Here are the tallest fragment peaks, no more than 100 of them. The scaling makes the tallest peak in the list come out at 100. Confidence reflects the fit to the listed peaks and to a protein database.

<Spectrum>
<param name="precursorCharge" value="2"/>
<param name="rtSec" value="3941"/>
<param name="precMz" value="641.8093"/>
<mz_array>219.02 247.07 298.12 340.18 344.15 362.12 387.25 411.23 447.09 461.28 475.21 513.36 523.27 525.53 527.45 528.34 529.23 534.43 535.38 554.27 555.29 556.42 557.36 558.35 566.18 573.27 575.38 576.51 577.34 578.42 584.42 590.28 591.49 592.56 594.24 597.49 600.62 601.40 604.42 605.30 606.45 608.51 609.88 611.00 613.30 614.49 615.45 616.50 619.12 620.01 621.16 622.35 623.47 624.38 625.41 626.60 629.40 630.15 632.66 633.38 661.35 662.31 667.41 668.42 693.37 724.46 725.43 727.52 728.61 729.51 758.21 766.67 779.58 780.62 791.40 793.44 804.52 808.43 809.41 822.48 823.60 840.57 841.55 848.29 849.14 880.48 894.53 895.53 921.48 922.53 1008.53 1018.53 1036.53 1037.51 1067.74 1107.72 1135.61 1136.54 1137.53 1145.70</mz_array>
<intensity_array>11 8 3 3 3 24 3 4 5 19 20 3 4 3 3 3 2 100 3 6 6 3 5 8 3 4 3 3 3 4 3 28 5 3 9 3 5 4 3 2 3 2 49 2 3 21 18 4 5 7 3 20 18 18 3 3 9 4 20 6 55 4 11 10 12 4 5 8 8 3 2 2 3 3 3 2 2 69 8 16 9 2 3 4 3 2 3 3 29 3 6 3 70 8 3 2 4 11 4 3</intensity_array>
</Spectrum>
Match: M[+15.9949]VDLFAEWQK - 99%
Mods: oxidation on M1; Formula: C59H87N13O17S; Theoretical neutral mass: 1281.6064 Da; Precursor error: -1.8 ppm; Intensity explained: 49%; Observed mass: 1281.604 Da
Peak assignments: a2 (219.02), b2 (247.07), b3-H2O (344.15), b3 (362.12), y3 (461.28), b4 (475.21), y4-NH3 (573.27), y4 (590.28), b5 (622.35), precursor-H2O^2+ (632.66), y5 (661.35), y5 iso1 (662.31), b6 (693.37), y6-NH3 (791.40), y6 (808.43), y6 iso1 (809.41), b7 (822.48), b7 iso1 (823.60), y7 (921.48), y7 iso1 (922.53), b8 (1008.53), y8-H2O (1018.53), y8 (1036.53), y8 iso1 (1037.51), y9 (1135.61), b9 (1136.54), b9 iso1 (1137.53)

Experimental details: The peptides come from proteins digested with trypsin. Mass spectrometer: LTQ Orbitrap Velos. Fragmentation method: CID. Expect fragment mass errors of up to 0.5 m/z.